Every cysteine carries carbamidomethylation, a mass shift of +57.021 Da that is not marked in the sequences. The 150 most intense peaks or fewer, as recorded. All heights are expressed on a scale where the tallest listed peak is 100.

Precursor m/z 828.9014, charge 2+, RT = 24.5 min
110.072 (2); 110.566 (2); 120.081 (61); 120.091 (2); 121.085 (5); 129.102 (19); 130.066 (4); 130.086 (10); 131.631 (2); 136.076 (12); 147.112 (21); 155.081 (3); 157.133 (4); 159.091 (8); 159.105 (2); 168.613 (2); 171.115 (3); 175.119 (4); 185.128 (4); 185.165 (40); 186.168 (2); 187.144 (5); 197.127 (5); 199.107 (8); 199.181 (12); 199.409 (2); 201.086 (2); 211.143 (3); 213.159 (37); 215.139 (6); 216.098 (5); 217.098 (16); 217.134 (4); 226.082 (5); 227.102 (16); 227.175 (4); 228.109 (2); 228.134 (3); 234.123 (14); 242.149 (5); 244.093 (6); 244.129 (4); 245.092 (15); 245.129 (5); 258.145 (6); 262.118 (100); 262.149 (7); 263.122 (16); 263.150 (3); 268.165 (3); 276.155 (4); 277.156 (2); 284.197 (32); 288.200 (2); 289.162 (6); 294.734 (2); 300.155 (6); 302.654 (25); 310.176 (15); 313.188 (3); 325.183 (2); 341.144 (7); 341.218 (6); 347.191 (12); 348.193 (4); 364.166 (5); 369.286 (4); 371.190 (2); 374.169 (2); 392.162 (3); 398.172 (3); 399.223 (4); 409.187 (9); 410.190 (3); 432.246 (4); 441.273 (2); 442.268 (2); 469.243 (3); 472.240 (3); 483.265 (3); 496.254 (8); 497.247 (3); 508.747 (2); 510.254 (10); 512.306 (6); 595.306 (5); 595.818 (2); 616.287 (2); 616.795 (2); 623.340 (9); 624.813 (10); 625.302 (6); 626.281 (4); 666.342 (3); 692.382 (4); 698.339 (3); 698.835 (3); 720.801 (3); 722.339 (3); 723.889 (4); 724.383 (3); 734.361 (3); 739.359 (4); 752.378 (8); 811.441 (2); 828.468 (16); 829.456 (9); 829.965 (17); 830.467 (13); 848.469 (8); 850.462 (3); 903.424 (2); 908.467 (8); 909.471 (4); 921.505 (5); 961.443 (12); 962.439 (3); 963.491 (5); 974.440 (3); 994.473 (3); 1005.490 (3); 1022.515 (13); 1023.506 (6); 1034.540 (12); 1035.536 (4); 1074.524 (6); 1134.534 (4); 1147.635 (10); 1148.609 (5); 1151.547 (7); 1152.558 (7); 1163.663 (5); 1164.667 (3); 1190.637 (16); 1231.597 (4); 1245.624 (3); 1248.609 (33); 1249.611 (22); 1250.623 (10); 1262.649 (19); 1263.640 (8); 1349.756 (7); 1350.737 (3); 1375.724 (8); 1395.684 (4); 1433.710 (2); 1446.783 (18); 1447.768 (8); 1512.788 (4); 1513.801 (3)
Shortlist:
#1 FNFPENGVELYAEK: 99%
Mods: none
Calculated mass: 1655.7831 Da
Mass error: +3.1 ppm
Bond coverage: 11 of 13
Protein: 30S ribosomal protein S3, chloroplastic (LOC100829722, I1I1A9)
Protein positions: 77-90
Protein's organism: Brachypodium distachyon
Neutral mass: 1655.788 Da
Stretches of unproven order: F1-N2, G7-V8
Assigned peaks: 120.081 Imm-F; 121.085 Imm-F 13C; 129.102 y1-18; 130.086 y1-17; 136.076 Imm-Y; 147.112 y1; 234.123 a2; 245.092 b2-17; 258.145 y2-18; 262.118 b2; 263.122 b2 13C; 276.155 y2; 341.144 int(PEN); 347.191 y3; 348.193 int(LYA); 374.169 int(FPE); 392.162 b3-17; 399.223 int(GVEL); 409.187 b3; 410.190 b3 13C; 510.254 y4; 616.287 y11-17^2; 616.795 y11-17^2 13C; 623.340 y5; 624.813 y11^2; 698.339 y12^2; 698.835 y12^2 13C; 734.361 y6-18; 752.378 y6; 908.467 y8; 909.471 y8 13C; 1005.490 y9-17; 1022.515 y9; 1134.534 y10-17; 1151.547 y10; 1152.558 y10 13C; 1231.597 y11-17; 1248.609 y11; 1249.611 y11 13C; 1250.623 y11 13C2; 1395.684 y12

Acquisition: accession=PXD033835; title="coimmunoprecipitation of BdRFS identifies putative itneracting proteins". The sample under study is from Brachypodium distachyon. Co-IP eluates run briefly on 12.5% SDS-PAGE, excised as single band, reduced, alkylated, in-gel trypsin digested; nanoLC on C18 PepMap 25 cm, 30 min gradient; Q Exactive HF-X top-15 DDA with HCD. Sample conditions: material: leaf; health: healthy; extract: co-immunoprecipitation eluate, in-gel trypsin digest. Enzyme used for proteolysis: trypsin. Fragmentation was done with HCD.